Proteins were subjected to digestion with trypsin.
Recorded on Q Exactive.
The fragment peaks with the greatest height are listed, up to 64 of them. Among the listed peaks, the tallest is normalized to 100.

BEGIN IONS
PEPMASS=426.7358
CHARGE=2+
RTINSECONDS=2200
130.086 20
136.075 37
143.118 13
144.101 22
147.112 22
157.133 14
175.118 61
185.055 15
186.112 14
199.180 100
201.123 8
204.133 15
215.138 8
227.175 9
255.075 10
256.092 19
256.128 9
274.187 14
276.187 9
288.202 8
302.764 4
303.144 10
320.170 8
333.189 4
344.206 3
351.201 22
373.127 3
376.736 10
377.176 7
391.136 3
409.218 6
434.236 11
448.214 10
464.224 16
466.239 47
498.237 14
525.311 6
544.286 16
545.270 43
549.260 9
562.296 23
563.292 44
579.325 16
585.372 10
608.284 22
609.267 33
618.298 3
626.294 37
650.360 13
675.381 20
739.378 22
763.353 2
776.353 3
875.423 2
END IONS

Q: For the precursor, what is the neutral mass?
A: Using (m/z − 1.00728) × 2, the mass is 851.457 Da.

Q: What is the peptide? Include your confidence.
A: LIQM[Oxidation]FGK - confident

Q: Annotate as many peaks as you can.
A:
130.086,y1-NH3
147.112,y1
199.180,a2
204.133,y2
227.175,b2
333.189,y3-H2O
351.201,y3
434.236,y4-CH4SO
498.237,y4
562.296,y5-CH4SO
609.267,y5-NH3
626.294,y5
675.381,y6-CH4SO
739.378,y6